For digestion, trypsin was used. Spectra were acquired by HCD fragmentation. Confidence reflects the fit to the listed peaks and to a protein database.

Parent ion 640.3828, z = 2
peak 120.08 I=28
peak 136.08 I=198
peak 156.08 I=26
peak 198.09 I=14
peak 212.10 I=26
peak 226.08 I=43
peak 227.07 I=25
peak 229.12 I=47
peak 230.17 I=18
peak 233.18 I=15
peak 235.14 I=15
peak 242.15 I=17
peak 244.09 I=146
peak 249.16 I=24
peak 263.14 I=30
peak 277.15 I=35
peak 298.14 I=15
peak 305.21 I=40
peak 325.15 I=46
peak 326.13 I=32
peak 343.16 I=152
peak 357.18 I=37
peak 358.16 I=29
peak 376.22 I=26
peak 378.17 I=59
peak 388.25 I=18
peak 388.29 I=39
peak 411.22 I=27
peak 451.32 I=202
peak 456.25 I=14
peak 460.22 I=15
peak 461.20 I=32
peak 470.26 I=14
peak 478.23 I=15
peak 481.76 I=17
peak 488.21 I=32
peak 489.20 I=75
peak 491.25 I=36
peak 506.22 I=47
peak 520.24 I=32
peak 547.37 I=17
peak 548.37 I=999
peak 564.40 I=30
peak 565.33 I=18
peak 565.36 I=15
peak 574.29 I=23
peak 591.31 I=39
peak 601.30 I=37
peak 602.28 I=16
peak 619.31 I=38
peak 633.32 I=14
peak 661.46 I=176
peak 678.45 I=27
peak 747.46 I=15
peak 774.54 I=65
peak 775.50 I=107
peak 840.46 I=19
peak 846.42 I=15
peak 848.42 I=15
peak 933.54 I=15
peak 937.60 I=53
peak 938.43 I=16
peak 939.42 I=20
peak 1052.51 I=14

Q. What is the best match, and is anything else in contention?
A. QDVYLLPK[TMTpro] 0.99

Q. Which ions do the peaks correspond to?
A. 451.32 is y1; 548.37 is y2; 661.46 is y3; 774.54 is y4; 937.60 is y5; 244.09 is b2; 343.16 is b3; 506.22 is b4; 619.31 is b5; 226.08 is b2-H2O; 227.07 is b2-NH3; 325.15 is b3-H2O; 326.13 is b3-NH3; 488.21 is b4-H2O; 489.20 is b4-NH3; 601.30 is b5-H2O; 602.28 is b5-NH3; 478.23 is a4; 591.31 is a5; 235.14 is int VY-CO; 249.16 is int YL-CO; 263.14 is int VY; 277.15 is int YL; 376.22 is int VYL; 378.17 is int DVY; 491.25 is int DVYL; 136.08 is imm Y; 305.21 is intact tag

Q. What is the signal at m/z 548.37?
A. The annotation at m/z 548.37 is y2, which stands for the last 2 residues (PK), charge 1+.